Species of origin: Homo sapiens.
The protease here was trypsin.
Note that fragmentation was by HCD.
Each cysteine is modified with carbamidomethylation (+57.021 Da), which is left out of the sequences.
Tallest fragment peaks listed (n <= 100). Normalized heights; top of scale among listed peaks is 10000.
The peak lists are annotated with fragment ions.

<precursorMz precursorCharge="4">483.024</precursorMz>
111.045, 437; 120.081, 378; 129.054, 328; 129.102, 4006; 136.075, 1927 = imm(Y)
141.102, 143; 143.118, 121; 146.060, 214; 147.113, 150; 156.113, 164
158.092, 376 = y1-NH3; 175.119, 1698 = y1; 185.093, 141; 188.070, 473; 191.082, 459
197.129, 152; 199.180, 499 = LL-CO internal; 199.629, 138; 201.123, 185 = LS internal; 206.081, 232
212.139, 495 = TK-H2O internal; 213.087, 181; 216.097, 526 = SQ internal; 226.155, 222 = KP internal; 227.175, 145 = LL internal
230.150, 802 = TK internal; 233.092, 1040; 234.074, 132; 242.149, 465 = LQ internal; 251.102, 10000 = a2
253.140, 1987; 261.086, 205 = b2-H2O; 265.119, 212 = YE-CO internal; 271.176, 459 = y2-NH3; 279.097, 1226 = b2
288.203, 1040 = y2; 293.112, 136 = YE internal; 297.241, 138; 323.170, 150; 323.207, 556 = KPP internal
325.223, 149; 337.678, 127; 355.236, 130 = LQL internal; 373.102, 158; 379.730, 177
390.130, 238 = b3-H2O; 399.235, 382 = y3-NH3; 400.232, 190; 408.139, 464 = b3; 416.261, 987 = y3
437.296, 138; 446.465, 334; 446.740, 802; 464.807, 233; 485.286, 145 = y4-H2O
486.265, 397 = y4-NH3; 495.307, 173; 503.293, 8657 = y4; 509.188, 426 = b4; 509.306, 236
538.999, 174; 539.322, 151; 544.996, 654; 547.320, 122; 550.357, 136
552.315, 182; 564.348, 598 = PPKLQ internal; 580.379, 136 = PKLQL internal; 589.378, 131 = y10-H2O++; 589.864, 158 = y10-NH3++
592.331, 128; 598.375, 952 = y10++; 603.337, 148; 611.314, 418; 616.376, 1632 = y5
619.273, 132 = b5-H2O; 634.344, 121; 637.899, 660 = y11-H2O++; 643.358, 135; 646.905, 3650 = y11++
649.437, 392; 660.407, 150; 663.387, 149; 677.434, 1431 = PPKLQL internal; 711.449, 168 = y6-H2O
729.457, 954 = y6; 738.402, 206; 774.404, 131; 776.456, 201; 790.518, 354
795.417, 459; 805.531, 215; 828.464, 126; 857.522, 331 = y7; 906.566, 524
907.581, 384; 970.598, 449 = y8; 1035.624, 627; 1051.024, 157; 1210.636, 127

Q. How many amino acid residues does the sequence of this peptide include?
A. Length: 16 residues.

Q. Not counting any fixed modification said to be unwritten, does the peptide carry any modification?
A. No, there is none to report.

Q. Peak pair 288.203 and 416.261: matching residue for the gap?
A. A residue mass of 128.059, that of glutamine (Q), matches the observed gap of 128.058.

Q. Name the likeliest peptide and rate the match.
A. DYETKPPKLQLLSQIR
Est. probability: 0.99
Close rivals: none found